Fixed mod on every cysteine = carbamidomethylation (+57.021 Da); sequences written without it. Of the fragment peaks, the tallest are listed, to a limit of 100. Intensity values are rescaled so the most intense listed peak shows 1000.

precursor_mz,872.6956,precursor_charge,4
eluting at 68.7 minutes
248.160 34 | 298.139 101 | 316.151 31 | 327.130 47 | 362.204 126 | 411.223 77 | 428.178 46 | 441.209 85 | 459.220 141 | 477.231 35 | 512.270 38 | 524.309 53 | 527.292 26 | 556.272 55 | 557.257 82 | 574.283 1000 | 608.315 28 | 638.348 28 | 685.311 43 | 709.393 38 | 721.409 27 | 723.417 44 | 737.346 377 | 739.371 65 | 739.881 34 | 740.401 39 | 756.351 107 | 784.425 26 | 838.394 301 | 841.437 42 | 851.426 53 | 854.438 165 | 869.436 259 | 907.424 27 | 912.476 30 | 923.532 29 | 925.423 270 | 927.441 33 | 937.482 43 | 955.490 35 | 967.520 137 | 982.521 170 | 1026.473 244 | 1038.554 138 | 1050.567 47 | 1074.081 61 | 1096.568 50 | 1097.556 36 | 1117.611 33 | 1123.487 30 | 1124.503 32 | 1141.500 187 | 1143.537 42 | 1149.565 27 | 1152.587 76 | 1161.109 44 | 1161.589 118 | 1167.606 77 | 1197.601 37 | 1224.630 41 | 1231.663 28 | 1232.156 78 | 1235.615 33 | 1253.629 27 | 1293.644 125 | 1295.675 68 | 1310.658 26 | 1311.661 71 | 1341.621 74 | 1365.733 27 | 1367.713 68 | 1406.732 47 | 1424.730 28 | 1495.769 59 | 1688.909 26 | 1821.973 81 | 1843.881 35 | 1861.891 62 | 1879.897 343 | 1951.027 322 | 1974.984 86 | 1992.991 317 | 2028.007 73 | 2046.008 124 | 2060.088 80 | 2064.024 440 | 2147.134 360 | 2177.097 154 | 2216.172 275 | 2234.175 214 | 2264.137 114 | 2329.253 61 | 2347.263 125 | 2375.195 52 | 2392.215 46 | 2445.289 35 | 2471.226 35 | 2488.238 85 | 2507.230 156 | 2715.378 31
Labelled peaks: y2 = 248.160, y3 = 362.204, y4 = 477.231, y5 = 574.283, y6 = 737.346, y7 = 838.394, y8 = 925.423, y9 = 1026.473, y10 = 1141.500, y12 = 1341.621, y17 = 1879.897, y18 = 1992.991, y19 = 2064.024, y20 = 2177.097, y21 = 2264.137, y23 = 2392.215, y24++ = 1253.629, b5 = 459.220, b6 = 556.272, b7 = 685.311, b8 = 756.351, b9 = 869.436, b10 = 982.521, b11 = 1096.568, b12 = 1167.606, b13 = 1224.630, b14 = 1311.661, b15 = 1424.730, b16 = 1495.769, b19 = 1821.973, b20 = 1951.027, b22 = 2147.134, b22++ = 1074.081, b23 = 2234.175, b24 = 2347.263, y5-NH3 = 557.257, y8-H2O = 907.424, y10-H2O = 1123.487, y17-H2O = 1861.891, y18-H2O = 1974.984, y19-H2O = 2046.008, y23-NH3 = 2375.195, y24-H2O = 2488.238, y26-NH3 = 2715.378, b5-H2O = 441.209, b9-H2O = 851.426, b14-H2O = 1293.644, b15-H2O = 1406.732, b16-NH3++ = 739.881, b23-H2O = 2216.172, b24-H2O = 2329.253, b25-NH3 = 2445.289, b28-NH3++ = 1367.713, a9 = 841.437, internal PEA = 298.139, internal SLD = 316.151, internal PDN = 327.130, internal PEAL = 411.223, internal PDNT = 428.178, internal PVSLD = 512.270, internal PEALI = 524.309, internal PEALIN = 638.348
Call: GKDGTPEALINAGSLALGREPVSLDTSTYPDNTK
Match probability: 0.99
Calculated monoisotopic mass: 3486.7478 Da
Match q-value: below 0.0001
From protein: D-serine dehydratase-like domain-containing protein (SMACR_05804, A0A8S8ZMR6)
Position in protein: 354-387
Neutral mass: 3486.753 Da
Residues the ladder does not order: G1-T5, G18-R19, P21-V22, T33-K34

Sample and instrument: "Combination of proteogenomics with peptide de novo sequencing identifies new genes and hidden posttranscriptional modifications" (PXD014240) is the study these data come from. In terms of species, the sample is from Sordaria macrospora. Conditions of this sample: strain: R19027 (wild type); genotype: wild type; genome: PRJNA391581; material: mycelium; time: 7 days; medium: BMM liquid medium; method: trypsin digestion, pH 8. Enzymatic digestion was performed using trypsin.